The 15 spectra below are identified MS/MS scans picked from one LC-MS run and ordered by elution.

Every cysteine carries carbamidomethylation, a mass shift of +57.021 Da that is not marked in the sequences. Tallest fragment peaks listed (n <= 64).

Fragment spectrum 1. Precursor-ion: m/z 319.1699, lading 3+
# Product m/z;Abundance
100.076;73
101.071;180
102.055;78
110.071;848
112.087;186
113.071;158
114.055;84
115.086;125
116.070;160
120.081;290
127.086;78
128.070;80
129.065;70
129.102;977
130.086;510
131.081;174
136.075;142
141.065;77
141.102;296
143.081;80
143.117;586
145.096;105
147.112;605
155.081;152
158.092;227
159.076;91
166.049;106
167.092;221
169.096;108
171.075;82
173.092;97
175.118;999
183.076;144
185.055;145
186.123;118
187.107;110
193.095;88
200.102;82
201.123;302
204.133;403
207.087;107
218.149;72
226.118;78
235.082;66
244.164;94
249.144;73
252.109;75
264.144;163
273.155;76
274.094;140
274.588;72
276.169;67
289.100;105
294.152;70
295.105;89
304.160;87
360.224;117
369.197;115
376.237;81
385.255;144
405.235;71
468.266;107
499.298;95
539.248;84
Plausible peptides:
* AQASTHGVGK (98%)
Order not fixed by the main ion series: A1-Q2, A3-T5, G7-V8
Peaks accounted for: y1 at 147.112, y2 at 204.133, y4 at 360.224, y5^2+ at 249.144, b2 at 200.102, y1-H2O at 129.102, y1-NH3 at 130.086, y2-H2O at 186.123, y2-NH3 at 187.107, b2-NH3 at 183.076, internal-HGV at 294.152, Imm-Q at 101.071, Imm-H at 110.071

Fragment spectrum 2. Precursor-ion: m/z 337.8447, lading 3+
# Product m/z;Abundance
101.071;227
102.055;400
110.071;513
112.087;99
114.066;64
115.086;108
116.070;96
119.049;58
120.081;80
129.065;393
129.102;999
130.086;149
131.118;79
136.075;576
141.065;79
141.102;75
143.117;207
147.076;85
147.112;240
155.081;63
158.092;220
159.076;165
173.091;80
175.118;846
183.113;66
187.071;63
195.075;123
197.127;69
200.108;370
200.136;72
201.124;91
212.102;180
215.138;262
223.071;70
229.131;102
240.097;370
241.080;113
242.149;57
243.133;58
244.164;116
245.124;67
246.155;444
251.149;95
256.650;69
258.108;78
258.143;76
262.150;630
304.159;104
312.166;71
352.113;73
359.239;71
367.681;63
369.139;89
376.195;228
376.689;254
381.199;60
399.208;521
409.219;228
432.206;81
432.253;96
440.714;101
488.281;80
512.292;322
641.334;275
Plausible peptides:
* LEQELHSR (99%)
Order not fixed by the main ion series: L1-E2
Peaks accounted for: y1 at 175.118, y2 at 262.150, y3 at 399.208, y3^2+ at 200.108, y4 at 512.292, y4^2+ at 256.650, y5 at 641.334, b2 at 243.133, y1-NH3 at 158.092, y2-NH3 at 245.124, y3-H2O at 381.199, y5-H2O^2+ at 312.166, y6-H2O^2+ at 376.195, y6-NH3^2+ at 376.689, y7-H2O^2+ at 440.714, a2 at 215.138, Imm-Q at 101.071, Imm-E at 102.055, Imm-H at 110.071, Imm-R-NH3 at 112.087

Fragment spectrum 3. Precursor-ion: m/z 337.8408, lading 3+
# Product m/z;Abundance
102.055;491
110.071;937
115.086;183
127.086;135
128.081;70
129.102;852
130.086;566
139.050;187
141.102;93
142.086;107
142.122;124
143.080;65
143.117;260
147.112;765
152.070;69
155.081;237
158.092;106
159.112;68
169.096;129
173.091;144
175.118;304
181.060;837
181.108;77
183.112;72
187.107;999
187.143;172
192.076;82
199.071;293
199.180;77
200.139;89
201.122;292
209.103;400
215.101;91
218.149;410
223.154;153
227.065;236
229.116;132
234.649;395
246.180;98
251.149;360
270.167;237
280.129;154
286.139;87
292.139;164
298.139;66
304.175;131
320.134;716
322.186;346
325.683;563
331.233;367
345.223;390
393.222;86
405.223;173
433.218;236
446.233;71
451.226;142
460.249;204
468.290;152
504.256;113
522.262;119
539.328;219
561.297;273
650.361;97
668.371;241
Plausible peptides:
* EDVEAHLAK (99%)
Order not fixed by the main ion series: E1-V3
Peaks accounted for: y1 at 147.112, y2 at 218.149, y3 at 331.233, y4 at 468.290, y4^2+ at 234.649, y5 at 539.328, y5^2+ at 270.167, y6 at 668.371, y1-H2O at 129.102, y1-NH3 at 130.086, y2-H2O at 200.139, y2-NH3 at 201.122, y6-H2O at 650.361, y6-H2O^2+ at 325.683, b2-H2O at 227.065, a1 at 102.055, internal-AHL at 322.186, internal-AHLA at 393.222, internal-EAHL at 451.226, Imm-H at 110.071

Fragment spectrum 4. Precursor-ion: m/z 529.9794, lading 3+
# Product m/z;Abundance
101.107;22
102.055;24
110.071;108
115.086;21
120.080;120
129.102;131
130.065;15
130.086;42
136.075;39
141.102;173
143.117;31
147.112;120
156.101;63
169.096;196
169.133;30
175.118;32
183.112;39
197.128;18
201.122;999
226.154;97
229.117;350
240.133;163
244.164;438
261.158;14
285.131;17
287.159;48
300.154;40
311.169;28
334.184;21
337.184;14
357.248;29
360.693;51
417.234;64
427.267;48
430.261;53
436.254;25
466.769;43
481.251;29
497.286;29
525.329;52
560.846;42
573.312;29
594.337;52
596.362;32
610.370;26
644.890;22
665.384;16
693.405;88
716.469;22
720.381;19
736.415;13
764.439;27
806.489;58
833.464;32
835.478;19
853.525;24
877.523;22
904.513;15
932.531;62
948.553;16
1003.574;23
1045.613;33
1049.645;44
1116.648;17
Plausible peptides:
* DIAPAAPVHFLVIPK (99%)
Order not fixed by the main ion series: D1-I2, P7-V8, F10-V12
Peaks accounted for: y1 at 147.112, y2 at 244.164, y3 at 357.248, y6 at 716.469, y7 at 853.525, y7^2+ at 427.267, y9 at 1049.645, y9^2+ at 525.329, y10^2+ at 560.846, y11^2+ at 596.362, y12^2+ at 644.890, y12^3+ at 430.261, b2 at 229.117, b3 at 300.154, y1-H2O at 129.102, y1-NH3 at 130.086, y2-H2O at 226.154, a2 at 201.122, internal-AP-CO at 141.102, internal-AP at 169.096, internal-PV-CO at 169.133, internal-PV at 197.128, internal-APA at 240.133, internal-FL at 261.158, internal-HF at 285.131, internal-APAA at 311.169, internal-PVH at 334.184, internal-PAAP at 337.184, internal-PAAPV at 436.254, internal-PVHF at 481.251, internal-VHFL at 497.286, internal-PAAPVH at 573.312, internal-PVHFL at 594.337, internal-PVHFLV at 693.405, Imm-K at 101.107, Imm-H at 110.071, Imm-F at 120.080

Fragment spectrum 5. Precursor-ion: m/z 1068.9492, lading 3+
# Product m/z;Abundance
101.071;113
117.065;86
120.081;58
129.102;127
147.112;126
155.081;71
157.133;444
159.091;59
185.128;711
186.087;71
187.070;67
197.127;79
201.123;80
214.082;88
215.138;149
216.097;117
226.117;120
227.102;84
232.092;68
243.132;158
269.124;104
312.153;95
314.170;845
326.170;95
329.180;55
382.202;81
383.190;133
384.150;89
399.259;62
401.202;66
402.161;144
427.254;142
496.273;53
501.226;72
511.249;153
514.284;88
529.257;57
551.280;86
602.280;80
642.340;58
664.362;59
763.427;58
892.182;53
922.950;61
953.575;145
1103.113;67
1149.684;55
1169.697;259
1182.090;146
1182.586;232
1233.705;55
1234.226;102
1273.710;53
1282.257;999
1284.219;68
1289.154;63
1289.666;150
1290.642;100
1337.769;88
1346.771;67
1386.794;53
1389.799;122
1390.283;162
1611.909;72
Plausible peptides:
* AIEISQPGAPEVLVVAERPVPVPQAGQLLVK (90%)
Order not fixed by the main ion series: A1-I2, G8-A9, P10-V20, P21-V22, P23-V30
Peaks accounted for: y1 at 147.112, y9 at 953.575, y11 at 1149.684, y22^2+ at 1169.697, y24^2+ at 1233.705, y25^2+ at 1282.257, y27^2+ at 1389.799, b2 at 185.128, b3 at 314.170, b4 at 427.254, b5 at 514.284, b6 at 642.340, y1-H2O at 129.102, y26-NH3^2+ at 1337.769, b5-H2O at 496.273, a2 at 157.133, a4 at 399.259, internal-PG at 155.081, internal-GQ at 186.087, internal-PV at 197.127, internal-IS at 201.123, internal-IE-CO at 215.138, internal-SQ at 216.097, internal-QP at 226.117, internal-PE at 227.102, internal-IE at 243.132, internal-PEV at 326.170, internal-ISQ at 329.180, internal-PGAPEV at 551.280, Imm-Q at 101.071

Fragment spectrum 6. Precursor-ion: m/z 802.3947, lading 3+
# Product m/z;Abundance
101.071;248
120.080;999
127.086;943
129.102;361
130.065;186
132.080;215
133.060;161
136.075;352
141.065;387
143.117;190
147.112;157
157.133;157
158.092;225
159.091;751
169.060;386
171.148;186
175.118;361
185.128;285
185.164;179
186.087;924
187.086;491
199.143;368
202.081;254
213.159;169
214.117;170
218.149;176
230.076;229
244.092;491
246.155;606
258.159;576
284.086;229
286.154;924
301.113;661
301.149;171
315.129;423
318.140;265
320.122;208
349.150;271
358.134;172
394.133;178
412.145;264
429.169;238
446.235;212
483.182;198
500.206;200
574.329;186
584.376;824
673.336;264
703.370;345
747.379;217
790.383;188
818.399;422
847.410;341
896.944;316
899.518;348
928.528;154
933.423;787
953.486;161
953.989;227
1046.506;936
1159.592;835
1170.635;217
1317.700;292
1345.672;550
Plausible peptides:
* ANDQALVNSFWLLDDEKAEAR (99%)
Order not fixed by the main ion series: A1-N2, S9-F10, A18-E19
Peaks accounted for: y1 at 175.118, y2 at 246.155, y4 at 446.235, y5 at 574.329, y6 at 703.370, y7 at 818.399, y8 at 933.423, y9 at 1046.506, y10 at 1159.592, y11 at 1345.672, y11^2+ at 673.336, y13^2+ at 790.383, y14^2+ at 847.410, y15^2+ at 896.944, y16^2+ at 953.486, b2 at 186.087, b3 at 301.113, b4 at 429.169, b5 at 500.206, b2-NH3 at 169.060, b3-NH3 at 284.086, b4-NH3 at 412.145, b5-NH3 at 483.182, a2 at 158.092, internal-AL-CO at 157.133, internal-AL at 185.128, internal-LV-CO at 185.164, internal-NS at 202.081, internal-LV at 213.159, internal-VN at 214.117, internal-ND at 230.076, internal-DQ at 244.092, internal-VNS at 301.149, internal-DQA at 315.129, internal-NSF at 349.150, internal-NDQ at 358.134, Imm-Q at 101.071, Imm-F at 120.080, Imm-W at 159.091, y16^2+ isotope at 953.989
Probable second peptide in the scan: VWFGDVSEVPLGVAK [z=2] - y1 at 147.112, y2 at 218.149, b2 at 286.154, y6 at 584.376, y9 at 899.518, y12 at 1170.635, y13 at 1317.700

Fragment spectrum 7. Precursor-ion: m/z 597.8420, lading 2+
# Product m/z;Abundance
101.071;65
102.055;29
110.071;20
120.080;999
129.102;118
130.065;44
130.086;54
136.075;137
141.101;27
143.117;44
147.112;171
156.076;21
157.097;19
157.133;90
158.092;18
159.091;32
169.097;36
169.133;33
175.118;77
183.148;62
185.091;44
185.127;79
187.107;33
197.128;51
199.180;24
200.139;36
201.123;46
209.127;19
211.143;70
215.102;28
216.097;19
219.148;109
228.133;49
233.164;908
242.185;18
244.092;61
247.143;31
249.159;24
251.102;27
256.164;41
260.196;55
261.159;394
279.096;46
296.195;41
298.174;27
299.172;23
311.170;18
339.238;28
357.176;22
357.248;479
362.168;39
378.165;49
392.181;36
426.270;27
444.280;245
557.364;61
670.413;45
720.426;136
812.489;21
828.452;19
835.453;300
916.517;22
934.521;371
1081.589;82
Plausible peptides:
* LFVDYLSPLK (99%)
Order not fixed by the main ion series: none
Peaks accounted for: y1 at 147.112, y2 at 260.196, y3 at 357.248, y4 at 444.280, y5 at 557.364, y6 at 720.426, y7 at 835.453, y8 at 934.521, y9 at 1081.589, b2 at 261.159, y1-H2O at 129.102, y1-NH3 at 130.086, y2-H2O at 242.185, y3-H2O at 339.238, y4-H2O at 426.270, y8-H2O at 916.517, a2 at 233.164, internal-SP-CO at 157.097, internal-PL-CO at 183.148, internal-SP at 185.091, internal-VD-CO at 187.107, internal-LS at 201.123, internal-PL at 211.143, internal-VD at 215.102, internal-FV-CO at 219.148, internal-FV at 247.143, internal-DY-CO at 251.102, internal-DY at 279.096, internal-LSP at 298.174, internal-FVD at 362.168, internal-VDY at 378.165, internal-DYL at 392.181, Imm-F at 120.080, Imm-Y at 136.075

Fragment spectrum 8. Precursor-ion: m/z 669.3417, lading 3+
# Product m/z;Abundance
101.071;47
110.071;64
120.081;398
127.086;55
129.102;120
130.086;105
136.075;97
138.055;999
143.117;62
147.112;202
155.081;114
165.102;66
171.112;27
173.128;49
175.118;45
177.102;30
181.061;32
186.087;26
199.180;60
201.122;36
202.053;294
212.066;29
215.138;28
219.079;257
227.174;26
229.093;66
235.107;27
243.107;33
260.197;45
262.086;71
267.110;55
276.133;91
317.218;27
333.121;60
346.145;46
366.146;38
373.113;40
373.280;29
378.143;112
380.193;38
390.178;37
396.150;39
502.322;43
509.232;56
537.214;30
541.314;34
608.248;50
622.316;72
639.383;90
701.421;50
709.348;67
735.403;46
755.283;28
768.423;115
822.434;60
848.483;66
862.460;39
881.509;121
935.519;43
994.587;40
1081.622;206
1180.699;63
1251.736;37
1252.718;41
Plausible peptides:
* AM[+15.9949]FQNM[+15.9949]AVSLIEHELIK (99%)
Order not fixed by the main ion series: A1-M2, Q4-N5
Peaks accounted for: y1 at 147.112, y2 at 260.197, y3 at 373.280, y4 at 502.322, y5 at 639.383, y6 at 768.423, y7 at 881.509, y8 at 994.587, y9 at 1081.622, y9^2+ at 541.314, y10 at 1180.699, y11 at 1251.736, b2 at 219.079, b3 at 366.146, b5 at 608.248, b6 at 755.283, y1-H2O at 129.102, y1-NH3 at 130.086, b2-CH4SO at 155.081, internal-NM[+15.9949]A at 333.121, internal-IEH at 380.193, internal-FQN at 390.178, internal-EHE at 396.150, internal-IEHE at 509.232, internal-M[+15.9949]FQN at 537.214, Imm-Q at 101.071, Imm-H at 110.071, Imm-F at 120.081

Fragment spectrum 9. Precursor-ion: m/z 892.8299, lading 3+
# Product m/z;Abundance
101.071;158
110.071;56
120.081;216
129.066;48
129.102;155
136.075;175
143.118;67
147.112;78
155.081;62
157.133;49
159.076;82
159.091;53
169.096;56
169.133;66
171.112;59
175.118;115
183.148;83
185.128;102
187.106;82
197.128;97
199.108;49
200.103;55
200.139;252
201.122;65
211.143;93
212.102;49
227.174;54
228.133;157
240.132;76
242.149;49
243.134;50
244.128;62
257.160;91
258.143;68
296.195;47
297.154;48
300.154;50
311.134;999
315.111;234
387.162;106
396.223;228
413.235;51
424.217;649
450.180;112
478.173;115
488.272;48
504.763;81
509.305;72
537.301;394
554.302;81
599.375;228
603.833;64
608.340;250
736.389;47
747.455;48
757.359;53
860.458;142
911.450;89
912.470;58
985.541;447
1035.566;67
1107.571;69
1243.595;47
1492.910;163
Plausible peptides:
* [-17.0265]-QAQLIAVPGCYPTAAQLALKPLIEK (90%)
Order not fixed by the main ion series: Q1-Q3, P8-Y11, P12-K20, P21-E24
Peaks accounted for: y1 at 147.112, y5 at 599.375, y14 at 1492.910, y18^2+ at 985.541, b3 at 311.134, b4 at 424.217, b5 at 537.301, b6 at 608.340, y1-H2O at 129.102, y2-H2O at 258.143, a2 at 155.081, a4 at 396.223, a5 at 509.305, internal-AV-CO at 143.118, internal-IA-CO at 157.133, internal-VP-CO at 169.133, internal-AV at 171.112, internal-PL-CO at 183.148, internal-IA at 185.128, internal-VP at 197.128, internal-PT at 199.108, internal-AQ at 200.103, internal-PL at 211.143, internal-LI at 227.174, internal-QL at 242.149, internal-IE at 243.134, internal-TAA at 244.128, internal-PGC at 315.111, internal-PGCY at 478.173, Imm-Q at 101.071, Imm-Y at 136.075

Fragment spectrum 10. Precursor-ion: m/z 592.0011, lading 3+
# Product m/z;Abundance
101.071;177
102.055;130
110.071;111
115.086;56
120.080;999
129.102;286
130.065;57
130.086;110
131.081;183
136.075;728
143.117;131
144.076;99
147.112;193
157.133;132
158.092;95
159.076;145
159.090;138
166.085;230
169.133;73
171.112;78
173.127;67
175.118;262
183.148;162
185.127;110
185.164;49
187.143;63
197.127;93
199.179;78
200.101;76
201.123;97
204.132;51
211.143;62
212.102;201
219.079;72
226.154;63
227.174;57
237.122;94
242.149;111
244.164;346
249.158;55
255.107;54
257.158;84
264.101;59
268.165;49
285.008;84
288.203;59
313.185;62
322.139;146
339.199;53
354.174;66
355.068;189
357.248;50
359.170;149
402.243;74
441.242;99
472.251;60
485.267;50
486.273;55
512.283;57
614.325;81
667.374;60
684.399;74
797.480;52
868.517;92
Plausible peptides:
* SAYLPNFLALQQALPK (99%)
Order not fixed by the main ion series: S1-A2, L4-L8, Q11-A13
Peaks accounted for: y1 at 147.112, y2 at 244.164, y3 at 357.248, y6 at 684.399, y7 at 797.480, y8 at 868.517, b2 at 159.076, b3 at 322.139, y1-H2O at 129.102, y1-NH3 at 130.086, y2-H2O at 226.154, y6-NH3 at 667.374, a2 at 131.081, internal-ALQ at 313.185, internal-PNF at 359.170, internal-ALQQ at 441.242, internal-LPNF at 472.251, Imm-Q at 101.071, Imm-F at 120.080, Imm-Y at 136.075

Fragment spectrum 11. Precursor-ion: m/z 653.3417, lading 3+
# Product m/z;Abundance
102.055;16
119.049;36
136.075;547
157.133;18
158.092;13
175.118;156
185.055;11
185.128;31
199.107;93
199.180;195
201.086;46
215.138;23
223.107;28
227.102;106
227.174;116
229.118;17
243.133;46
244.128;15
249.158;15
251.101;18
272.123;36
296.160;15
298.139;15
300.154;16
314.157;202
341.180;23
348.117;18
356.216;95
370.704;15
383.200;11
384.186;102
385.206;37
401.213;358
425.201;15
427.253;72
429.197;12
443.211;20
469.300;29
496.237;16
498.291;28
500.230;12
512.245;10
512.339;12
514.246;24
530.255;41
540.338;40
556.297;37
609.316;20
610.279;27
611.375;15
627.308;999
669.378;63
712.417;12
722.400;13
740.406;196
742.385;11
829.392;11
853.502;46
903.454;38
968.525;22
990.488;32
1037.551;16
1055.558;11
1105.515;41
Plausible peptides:
* IIELAEALDSYIPEPER (99%)
Order not fixed by the main ion series: A7-L8, Y11-I12, P15-E16
Peaks accounted for: y1 at 175.118, y3 at 401.213, y4 at 530.255, y5 at 627.308, y5^2+ at 314.157, y7 at 903.454, y8 at 990.488, y9 at 1105.515, b2 at 227.174, b3 at 356.216, b4 at 469.300, b5 at 540.338, b6 at 669.378, b8 at 853.502, b9 at 968.525, b10 at 1055.558, y1-NH3 at 158.092, y3-H2O at 383.200, y3-NH3 at 384.186, y4-H2O at 512.245, y5-NH3 at 610.279, b7-H2O at 722.400, b10-H2O at 1037.551, a2 at 199.180, a5 at 512.339, internal-LA-CO at 157.133, internal-LA at 185.128, internal-PE-CO at 199.107, internal-AE at 201.086, internal-IE-CO at 215.138, internal-SY-CO at 223.107, internal-PE at 227.102, internal-LD at 229.118, internal-IE at 243.133, internal-SY at 251.101, internal-AEA at 272.123, internal-ALD at 300.154, internal-LAEA at 385.206, internal-IELA at 427.253, internal-EALD at 429.197, internal-ELAE at 443.211, Imm-E at 102.055, Imm-Y at 136.075

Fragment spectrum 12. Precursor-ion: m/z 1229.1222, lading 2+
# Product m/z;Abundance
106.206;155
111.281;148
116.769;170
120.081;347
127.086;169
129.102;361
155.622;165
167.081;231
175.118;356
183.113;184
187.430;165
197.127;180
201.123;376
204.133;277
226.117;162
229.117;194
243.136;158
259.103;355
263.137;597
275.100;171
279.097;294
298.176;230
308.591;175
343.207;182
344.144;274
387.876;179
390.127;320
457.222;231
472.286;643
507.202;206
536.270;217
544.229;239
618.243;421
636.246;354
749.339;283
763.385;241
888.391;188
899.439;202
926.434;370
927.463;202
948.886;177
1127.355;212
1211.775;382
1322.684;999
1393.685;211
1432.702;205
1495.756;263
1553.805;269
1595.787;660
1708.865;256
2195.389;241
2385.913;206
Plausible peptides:
* EYDLDLITTAPTVVYEVETTGK (90%)
Order not fixed by the main ion series: E1-D5, P11-V13, E16-T20, G21-K22
Peaks accounted for: y2 at 204.133, y7 at 763.385, y8 at 926.434, y12 at 1322.684, y13 at 1393.685, y15 at 1595.787, y16 at 1708.865, b5 at 636.246, b6 at 749.339, b13 at 1432.702, y1-H2O at 129.102, b2-H2O at 275.100, b3-H2O at 390.127, b5-H2O at 618.243, internal-PTV at 298.176, internal-DLD at 344.144, internal-YDLD at 507.202

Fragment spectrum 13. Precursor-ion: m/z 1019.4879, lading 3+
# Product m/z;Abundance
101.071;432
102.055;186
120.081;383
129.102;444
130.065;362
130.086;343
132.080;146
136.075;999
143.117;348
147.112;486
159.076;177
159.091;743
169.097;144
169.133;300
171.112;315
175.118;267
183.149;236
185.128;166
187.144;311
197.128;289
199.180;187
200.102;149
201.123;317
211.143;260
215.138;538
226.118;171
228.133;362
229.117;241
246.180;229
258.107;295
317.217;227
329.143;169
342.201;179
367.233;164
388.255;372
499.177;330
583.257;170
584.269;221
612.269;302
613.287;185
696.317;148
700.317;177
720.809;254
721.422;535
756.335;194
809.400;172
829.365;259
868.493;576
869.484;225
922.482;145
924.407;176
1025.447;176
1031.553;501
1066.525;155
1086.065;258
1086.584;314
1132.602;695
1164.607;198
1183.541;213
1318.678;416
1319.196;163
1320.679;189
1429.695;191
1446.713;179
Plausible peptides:
* YGYDISGPATSAQEAVQWTYFGYLAAVK (99%)
Order not fixed by the main ion series: Y1-D4, S6-A9, S11-Q17, G22-L24
Peaks accounted for: y1 at 147.112, y2 at 246.180, y3 at 317.217, y4 at 388.255, y7 at 721.422, y8 at 868.493, y9 at 1031.553, y10 at 1132.602, y11 at 1318.678, b4 at 499.177, b5 at 612.269, b9 at 924.407, b10 at 1025.447, y1-H2O at 129.102, y1-NH3 at 130.086, a5 at 584.269, internal-AV-CO at 143.117, internal-SA at 159.076, internal-PA at 169.097, internal-AV at 171.112, internal-LA at 185.128, internal-AQ at 200.102, internal-IS at 201.123, internal-GPA at 226.118, internal-VQ at 228.133, internal-DI at 229.117, internal-QE at 258.107, internal-AQE at 329.143, Imm-Q at 101.071, Imm-E at 102.055, Imm-F at 120.081, Imm-Y at 136.075, Imm-W at 159.091

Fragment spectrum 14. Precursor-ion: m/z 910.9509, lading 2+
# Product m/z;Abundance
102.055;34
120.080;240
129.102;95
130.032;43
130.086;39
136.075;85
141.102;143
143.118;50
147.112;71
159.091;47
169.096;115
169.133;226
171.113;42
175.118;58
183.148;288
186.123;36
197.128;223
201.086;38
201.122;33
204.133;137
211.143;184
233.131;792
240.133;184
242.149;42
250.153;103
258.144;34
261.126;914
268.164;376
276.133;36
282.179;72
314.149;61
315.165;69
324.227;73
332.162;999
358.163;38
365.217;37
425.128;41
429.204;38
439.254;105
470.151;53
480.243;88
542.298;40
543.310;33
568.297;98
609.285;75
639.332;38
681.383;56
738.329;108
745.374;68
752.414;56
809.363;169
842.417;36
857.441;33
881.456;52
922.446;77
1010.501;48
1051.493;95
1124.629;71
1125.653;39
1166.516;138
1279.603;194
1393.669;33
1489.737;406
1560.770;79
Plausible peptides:
* M[+15.9949]IAPILDEIAEEFEGK (99%)
Order not fixed by the main ion series: M1-I2, P4-I5, F13-E14
Peaks accounted for: y1 at 147.112, y2 at 204.133, y4 at 480.243, y5 at 609.285, y6 at 738.329, y7 at 809.363, y8 at 922.446, y9 at 1051.493, y10 at 1166.516, y11 at 1279.603, y13 at 1489.737, y13^2+ at 745.374, y14 at 1560.770, b2 at 261.126, b3 at 332.162, b5 at 542.298, y1-H2O at 129.102, y1-NH3 at 130.086, y2-H2O at 186.123, y3-H2O at 315.165, b2-CH4SO at 197.128, b3-CH4SO at 268.164, b3-H2O at 314.149, b4-CH4SO at 365.217, a2 at 233.131, internal-AP-CO at 141.102, internal-AP at 169.096, internal-PI-CO at 183.148, internal-AE at 201.086, internal-PI at 211.143, internal-IAP at 282.179, internal-PIL at 324.227, internal-PILD at 439.254, internal-PILDE at 568.297, internal-PILDEI at 681.383, Imm-E at 102.055, Imm-F at 120.080

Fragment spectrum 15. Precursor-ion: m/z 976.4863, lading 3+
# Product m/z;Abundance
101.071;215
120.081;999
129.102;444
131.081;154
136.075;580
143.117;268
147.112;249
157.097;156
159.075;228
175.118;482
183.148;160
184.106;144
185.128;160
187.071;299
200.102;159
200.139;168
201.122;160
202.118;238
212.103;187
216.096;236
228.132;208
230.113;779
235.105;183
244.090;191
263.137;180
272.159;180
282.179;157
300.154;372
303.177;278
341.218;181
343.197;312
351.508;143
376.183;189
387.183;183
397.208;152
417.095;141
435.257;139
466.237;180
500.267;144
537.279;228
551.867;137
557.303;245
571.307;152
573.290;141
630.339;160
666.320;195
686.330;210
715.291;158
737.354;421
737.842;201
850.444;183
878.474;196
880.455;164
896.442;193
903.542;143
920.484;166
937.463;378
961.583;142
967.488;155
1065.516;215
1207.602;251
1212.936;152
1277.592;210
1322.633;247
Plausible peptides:
* LADSLADPALYQTFVDAAQSIAEAYAGR (99%)
Order not fixed by the main ion series: L1-A2, P8-V15, A26-G27
Peaks accounted for: y1 at 175.118, y3 at 303.177, y4 at 466.237, y5 at 537.279, y6 at 666.320, y7 at 737.354, y8 at 850.444, y9 at 937.463, y10 at 1065.516, y12 at 1207.602, y13 at 1322.633, b2 at 185.128, b3 at 300.154, b4 at 387.183, b5 at 500.267, b6 at 571.307, b7 at 686.330, a3 at 272.159, internal-AD-CO at 159.075, internal-AD at 187.071, internal-AQ at 200.102, internal-SL at 201.122, internal-QT-CO at 202.118, internal-QT-H2O at 212.103, internal-QS at 216.096, internal-QT at 230.113, internal-AY at 235.105, internal-PAL at 282.179, internal-LADP at 397.208, Imm-Q at 101.071, Imm-F at 120.081, Imm-Y at 136.075

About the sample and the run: Proteolysis was carried out with trypsin. Data were collected with HCD fragmentation on Q Exactive HF.